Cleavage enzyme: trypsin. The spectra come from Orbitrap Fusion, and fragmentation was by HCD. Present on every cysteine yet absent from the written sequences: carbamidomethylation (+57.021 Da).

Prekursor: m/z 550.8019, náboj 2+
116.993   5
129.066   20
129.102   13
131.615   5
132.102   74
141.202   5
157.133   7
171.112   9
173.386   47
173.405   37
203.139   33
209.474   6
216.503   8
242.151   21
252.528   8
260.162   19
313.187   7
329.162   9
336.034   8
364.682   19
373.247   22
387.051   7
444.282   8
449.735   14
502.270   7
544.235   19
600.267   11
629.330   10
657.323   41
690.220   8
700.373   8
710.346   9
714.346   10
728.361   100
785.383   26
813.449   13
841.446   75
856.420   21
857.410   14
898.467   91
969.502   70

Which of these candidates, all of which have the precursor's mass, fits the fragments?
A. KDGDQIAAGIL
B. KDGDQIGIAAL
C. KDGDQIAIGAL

KDGDQIAIGAL, listed as C. Matches among the b and y ions: 10 for A, 10 for B and 14 for C.

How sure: very high, 99%
Annotated peaks: {"b7": 728.361, "b9": 898.467, "b8": 841.446, "y1": 132.102, "b10": 969.502, "b6": 657.323, "y2": 203.139, "y4": 373.247, "y3-H2O": 242.151, "GA internal": 129.066, "b5": 544.235, "b7++": 364.682, "y3": 260.162, "b9++": 449.735, "a8": 813.449, "a6": 629.330, "b6++": 329.162, "b7-H2O": 710.346, "IG internal": 171.112, "y5": 444.282, "QIA internal": 313.187}